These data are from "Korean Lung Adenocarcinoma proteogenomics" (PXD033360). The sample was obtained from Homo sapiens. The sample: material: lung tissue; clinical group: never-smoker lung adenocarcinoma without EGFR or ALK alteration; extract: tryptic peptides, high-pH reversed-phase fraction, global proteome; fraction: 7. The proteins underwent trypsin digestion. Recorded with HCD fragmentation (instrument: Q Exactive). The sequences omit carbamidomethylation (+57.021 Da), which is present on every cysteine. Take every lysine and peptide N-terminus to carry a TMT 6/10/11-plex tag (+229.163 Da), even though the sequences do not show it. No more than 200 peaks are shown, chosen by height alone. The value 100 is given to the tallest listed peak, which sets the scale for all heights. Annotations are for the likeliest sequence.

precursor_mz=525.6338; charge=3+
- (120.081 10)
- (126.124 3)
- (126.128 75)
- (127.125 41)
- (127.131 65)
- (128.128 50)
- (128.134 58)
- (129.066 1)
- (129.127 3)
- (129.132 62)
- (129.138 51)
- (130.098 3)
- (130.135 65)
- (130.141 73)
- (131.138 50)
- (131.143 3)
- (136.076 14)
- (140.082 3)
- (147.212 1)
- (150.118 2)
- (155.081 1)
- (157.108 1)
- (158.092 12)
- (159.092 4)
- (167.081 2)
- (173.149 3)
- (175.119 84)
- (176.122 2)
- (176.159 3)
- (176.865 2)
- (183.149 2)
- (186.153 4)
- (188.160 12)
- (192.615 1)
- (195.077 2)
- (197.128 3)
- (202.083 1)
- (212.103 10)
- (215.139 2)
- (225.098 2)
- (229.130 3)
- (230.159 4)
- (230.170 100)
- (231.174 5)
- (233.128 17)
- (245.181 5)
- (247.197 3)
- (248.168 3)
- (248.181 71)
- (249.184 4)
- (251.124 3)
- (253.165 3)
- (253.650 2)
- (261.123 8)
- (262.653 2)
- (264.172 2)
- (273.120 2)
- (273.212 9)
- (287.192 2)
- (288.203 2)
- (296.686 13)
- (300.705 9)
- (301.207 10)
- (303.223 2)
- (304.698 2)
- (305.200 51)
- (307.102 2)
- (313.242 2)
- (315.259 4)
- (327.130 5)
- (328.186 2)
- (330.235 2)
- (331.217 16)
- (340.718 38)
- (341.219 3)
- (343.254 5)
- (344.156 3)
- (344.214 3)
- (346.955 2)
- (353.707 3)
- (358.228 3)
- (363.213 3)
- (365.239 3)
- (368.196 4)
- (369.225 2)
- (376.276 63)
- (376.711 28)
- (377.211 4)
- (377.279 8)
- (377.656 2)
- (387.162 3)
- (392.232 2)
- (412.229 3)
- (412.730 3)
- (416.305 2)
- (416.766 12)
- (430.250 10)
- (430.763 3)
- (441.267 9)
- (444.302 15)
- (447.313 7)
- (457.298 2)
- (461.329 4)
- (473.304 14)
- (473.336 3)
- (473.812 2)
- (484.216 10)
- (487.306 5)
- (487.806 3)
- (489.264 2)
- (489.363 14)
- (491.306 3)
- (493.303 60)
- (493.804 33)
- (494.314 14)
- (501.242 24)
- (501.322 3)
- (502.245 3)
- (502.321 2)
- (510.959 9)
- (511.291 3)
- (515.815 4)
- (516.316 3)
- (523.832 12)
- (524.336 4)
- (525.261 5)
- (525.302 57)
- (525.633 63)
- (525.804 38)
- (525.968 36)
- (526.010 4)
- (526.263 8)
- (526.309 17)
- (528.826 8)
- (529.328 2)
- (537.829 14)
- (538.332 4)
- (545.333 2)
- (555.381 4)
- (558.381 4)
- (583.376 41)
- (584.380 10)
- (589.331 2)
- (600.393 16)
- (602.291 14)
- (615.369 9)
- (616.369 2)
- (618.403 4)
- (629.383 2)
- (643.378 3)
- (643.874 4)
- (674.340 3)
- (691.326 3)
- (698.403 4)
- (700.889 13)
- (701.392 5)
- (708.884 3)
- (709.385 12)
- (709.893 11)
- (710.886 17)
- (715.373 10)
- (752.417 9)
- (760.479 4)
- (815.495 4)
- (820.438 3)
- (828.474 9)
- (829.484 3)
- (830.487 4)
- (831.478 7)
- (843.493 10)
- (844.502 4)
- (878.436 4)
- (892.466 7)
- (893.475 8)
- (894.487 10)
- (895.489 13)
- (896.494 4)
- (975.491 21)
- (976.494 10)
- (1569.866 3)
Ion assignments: 126.12: tag reporter; 126.13: tag reporter; 127.13: tag reporter; 127.13: tag reporter; 128.13: tag reporter; 128.13: tag reporter; 129.13: tag reporter; 129.13: tag reporter; 129.14: tag reporter; 130.14: tag reporter; 130.14: tag reporter; 131.14: tag reporter; 131.14: tag reporter; 136.08: imm Y; 157.11: y1-H2O; 158.09: y1-NH3; 175.12: y1; 176.12: y1 isotope; 230.17: cleaved tag; 231.17: cleaved tag isotope; 251.12: y4²⁺; 273.12: y2-NH3; 300.71: b3²⁺; 303.22: a1; 327.13: internal PND; 331.22: b1; 340.72: b4-NH3²⁺; 341.22: b4-NH3²⁺ isotope; 387.16: y3-NH3; 416.31: a2; 430.76: b5²⁺; 444.30: b2; 484.22: y4-NH3; 487.31: b6²⁺; 487.81: b6²⁺ isotope; 501.24: y4; 502.25: y4 isotope; 525.63: parent³⁺; 525.97: parent³⁺ isotope; 528.83: b7-H2O²⁺; 529.33: b7-H2O²⁺ isotope; 537.83: b7²⁺; 538.33: b7²⁺ isotope; 583.38: b3-NH3; 584.38: b3-NH3 isotope; 602.29: y5; 643.38: b9²⁺; 643.87: b9²⁺ isotope; 700.89: b10²⁺; 701.39: b10²⁺ isotope; 715.37: y6; 843.49: b5-NH3; 844.50: b5-NH3 isotope; 878.44: y7; 975.49: y8; 976.49: y8 isotope
Suggested sequence: TLRPYLTPNDR
Chance of being right: 0.99
Modified residues: only the fixed ones
Formula: C67[13C]4H116N19[15N]O20
Monoisotopic mass: 1573.8779 Da
Bonds covered: 9 of 10
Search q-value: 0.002
Stretches of unproven order: P8-N9